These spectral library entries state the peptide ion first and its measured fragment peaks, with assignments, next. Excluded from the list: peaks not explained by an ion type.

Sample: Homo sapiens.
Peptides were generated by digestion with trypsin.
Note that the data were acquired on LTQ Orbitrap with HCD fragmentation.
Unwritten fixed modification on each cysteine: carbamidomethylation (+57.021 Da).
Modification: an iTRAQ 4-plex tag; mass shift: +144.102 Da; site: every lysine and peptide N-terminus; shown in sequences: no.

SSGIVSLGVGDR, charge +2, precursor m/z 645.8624
145.108=16 "whole tag"
158.092=13 "y1-NH3"
175.119=21 "y1"
204.145=8 "a1"
232.140=10 "b1"
319.173=6 "b2"
330.141=6 "y3-NH3"
347.167=8 "y3"
348.199=5 "a3"
358.184=12 "b3-H2O"
376.195=61 "b3"
446.236=8 "y4"
461.284=100 "a4"
486.231=13 "y5-NH3"
489.279=82 "b4"
503.257=41 "y5"
560.353=5 "a5"
588.348=35 "b5"
616.342=23 "y6"
636.856=24 "p-H2O(2+)"
657.370=21 "b6-H2O"
675.380=13 "b6"
703.374=75 "y7"
770.453=9 "b7-H2O"
802.443=51 "y8"
845.487=6 "b8"
972.549=7 "y10"
1059.580=11 "y11"
Match confidence: 0.99

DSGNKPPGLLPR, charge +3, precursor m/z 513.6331
145.108=100 "whole tag"
158.092=28 "y1-NH3"
175.119=70 "y1"
260.136=23 "b1"
375.236=28 "y7(2+)"
395.718=74 "b5(2+)"
507.964=28 "p-NH3(3+)"
518.233=25 "b4"
521.281=23 "b8(2+)"
555.362=27 "y5"
640.386=45 "y11(2+)"
652.414=76 "y6"
749.467=79 "y7"
Match confidence: 0.99

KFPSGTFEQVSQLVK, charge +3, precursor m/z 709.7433
120.081=33 "F immonium"
145.109=18 "whole tag"
216.098=7 "int. SQ"
291.214=100 "y1"
390.282=64 "y2"
444.761=28 "b6-H2O(2+)"
503.366=33 "y3"
564.375=8 "b2"
591.822=22 "b8(2+)"
614.401=12 "y4-NH3"
655.852=36 "b9(2+)"
718.457=40 "y5"
Match confidence: 0.99

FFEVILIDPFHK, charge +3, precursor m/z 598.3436
110.071=24 "H immonium"
120.081=33 "F immonium"
145.108=26 "whole tag"
214.641=11 "y2(2+)"
291.216=100 "y1"
410.265=14 "y2-H2O"
428.275=57 "y2"
568.290=31 "b3"
575.342=13 "y3"
667.359=45 "b4"
672.397=46 "y4"
780.442=16 "b5"
Match confidence: 0.99

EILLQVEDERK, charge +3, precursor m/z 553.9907
224.163=29 "y2(2+)"
246.160=16 "a1"
274.156=27 "b1"
288.684=50 "y3(2+)"
291.216=100 "y1"
387.239=42 "b2"
500.323=51 "b3"
515.773=18 "y7-NH3(2+)"
576.361=25 "y3"
613.409=14 "b4"
637.366=18 "y9(2+)"
693.908=15 "y10(2+)"
741.468=13 "b5"
Match confidence: 0.99

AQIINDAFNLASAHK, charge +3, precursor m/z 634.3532
110.071=15 "H immonium"
120.081=57 "F immonium"
145.109=24 "whole tag"
291.215=100 "y1"
344.204=17 "b2"
428.273=30 "y2"
457.288=23 "b3"
499.310=10 "y3"
570.375=7 "b4"
586.341=18 "y4"
657.380=19 "y5"
799.441=8 "b6"
Match confidence: 0.99